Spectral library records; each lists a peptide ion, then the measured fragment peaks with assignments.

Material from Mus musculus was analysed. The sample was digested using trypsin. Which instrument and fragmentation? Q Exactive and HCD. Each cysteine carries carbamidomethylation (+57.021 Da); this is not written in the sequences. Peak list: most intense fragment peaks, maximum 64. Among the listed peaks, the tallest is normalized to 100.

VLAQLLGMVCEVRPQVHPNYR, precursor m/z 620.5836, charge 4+
175.119 : 5 (y1)
183.077 : 14
185.130 : 4 (internal LA)
185.165 : 68 (a2)
189.069 : 7 (internal GM)
196.145 : 4
197.129 : 5
199.181 : 15 (internal LL-CO)
200.103 : 60 (internal AQ)
203.121 : 4
213.160 : 50 (b2)
214.157 : 9 (internal QL-CO)
224.140 : 3
227.175 : 7 (internal LL)
242.150 : 7 (internal QL)
257.131 : 3
268.166 : 4
275.142 : 3 (y4++)
284.197 : 16 (b3)
296.160 : 4
301.223 : 5
302.153 : 8 (internal LGM)
313.187 : 41 (internal LAQ)
338.210 : 5
355.235 : 3 (internal QLL)
381.249 : 3
395.229 : 9 (b4-NH3)
412.255 : 8 (b4)
426.271 : 8 (internal LAQL)
480.319 : 3
518.925 : 4 (y12+++)
519.257 : 5 (y12+++ isotope)
525.342 : 5 (b5)
532.255 : 4 (y4-NH3)
545.284 : 4
545.529 : 4
549.278 : 21 (y4)
551.948 : 11 (y13+++)
552.282 : 16 (y13+++ isotope)
583.814 : 6 (y9++)
595.630 : 7 (y14+++)
614.635 : 15 (y15+++)
614.969 : 21 (y15+++ isotope)
633.347 : 17 (y10++)
652.329 : 8 (y16+++)
652.664 : 13 (y16+++ isotope)
686.331 : 4 (y5)
690.366 : 3
697.868 : 16 (y11++)
726.707 : 7
727.039 : 14
769.362 : 4
769.872 : 5
777.884 : 81 (y12++)
827.417 : 51 (y13++)
892.937 : 16 (y14++)
912.940 : 4 (y15-NH3++)
913.438 : 6 (y15-NH3++ isotope)
921.449 : 100 (y15++)
977.991 : 39 (y16++)
1010.517 : 10 (y8)
1034.533 : 20 (y17++)
1090.063 : 3
1090.547 : 5
Assignment confidence: 99%